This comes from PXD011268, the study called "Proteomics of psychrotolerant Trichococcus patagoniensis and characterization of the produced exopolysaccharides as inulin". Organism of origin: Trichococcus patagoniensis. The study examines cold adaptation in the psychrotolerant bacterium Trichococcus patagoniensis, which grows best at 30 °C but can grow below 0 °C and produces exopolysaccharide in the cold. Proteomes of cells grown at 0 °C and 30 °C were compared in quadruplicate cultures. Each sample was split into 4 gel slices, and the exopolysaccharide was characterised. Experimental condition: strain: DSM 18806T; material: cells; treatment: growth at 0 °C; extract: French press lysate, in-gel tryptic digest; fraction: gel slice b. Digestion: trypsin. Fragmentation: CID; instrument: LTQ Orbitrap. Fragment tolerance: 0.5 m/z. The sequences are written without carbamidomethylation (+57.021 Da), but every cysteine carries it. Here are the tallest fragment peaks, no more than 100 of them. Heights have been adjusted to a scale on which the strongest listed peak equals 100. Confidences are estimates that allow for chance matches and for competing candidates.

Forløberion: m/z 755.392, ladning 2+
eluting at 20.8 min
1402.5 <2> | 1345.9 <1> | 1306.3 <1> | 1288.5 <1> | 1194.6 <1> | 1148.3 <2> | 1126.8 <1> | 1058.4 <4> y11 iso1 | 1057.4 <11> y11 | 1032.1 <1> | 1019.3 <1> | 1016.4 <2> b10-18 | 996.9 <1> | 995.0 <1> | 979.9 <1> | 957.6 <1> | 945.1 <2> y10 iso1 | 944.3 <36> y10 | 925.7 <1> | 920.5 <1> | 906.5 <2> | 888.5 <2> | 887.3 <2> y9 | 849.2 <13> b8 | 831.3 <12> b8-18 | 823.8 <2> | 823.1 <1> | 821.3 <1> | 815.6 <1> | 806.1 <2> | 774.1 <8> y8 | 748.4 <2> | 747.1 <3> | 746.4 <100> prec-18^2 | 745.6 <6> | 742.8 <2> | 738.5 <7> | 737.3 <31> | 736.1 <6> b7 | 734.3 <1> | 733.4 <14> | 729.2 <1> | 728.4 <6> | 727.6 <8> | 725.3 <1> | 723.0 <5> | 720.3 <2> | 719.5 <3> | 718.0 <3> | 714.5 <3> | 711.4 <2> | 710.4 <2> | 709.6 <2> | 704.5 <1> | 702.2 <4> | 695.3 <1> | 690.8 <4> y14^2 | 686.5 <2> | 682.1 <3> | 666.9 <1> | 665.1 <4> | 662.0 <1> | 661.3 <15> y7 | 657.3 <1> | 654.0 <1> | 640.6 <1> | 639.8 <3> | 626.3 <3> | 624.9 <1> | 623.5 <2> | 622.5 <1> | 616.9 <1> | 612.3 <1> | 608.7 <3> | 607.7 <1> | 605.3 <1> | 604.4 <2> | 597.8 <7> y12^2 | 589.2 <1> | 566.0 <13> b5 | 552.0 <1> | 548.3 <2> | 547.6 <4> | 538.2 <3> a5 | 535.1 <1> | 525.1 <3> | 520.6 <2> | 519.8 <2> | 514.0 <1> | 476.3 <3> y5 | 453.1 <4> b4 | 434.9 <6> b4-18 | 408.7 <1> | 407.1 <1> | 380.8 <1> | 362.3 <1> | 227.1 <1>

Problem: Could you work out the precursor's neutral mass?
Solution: Mass (neutral) 1508.769 Da, computed as (m/z − 1.00728) × 2.

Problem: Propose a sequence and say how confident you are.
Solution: EGEHIGLIGQNGTGK
Confidence: very high, 99%

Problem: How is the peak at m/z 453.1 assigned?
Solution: m/z 453.1 is assigned as b4, that is, the first 4 residues (EGEH), charge 1+.

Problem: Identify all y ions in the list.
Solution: y5, y7, y8, y9, y10, y11, y12 and y14.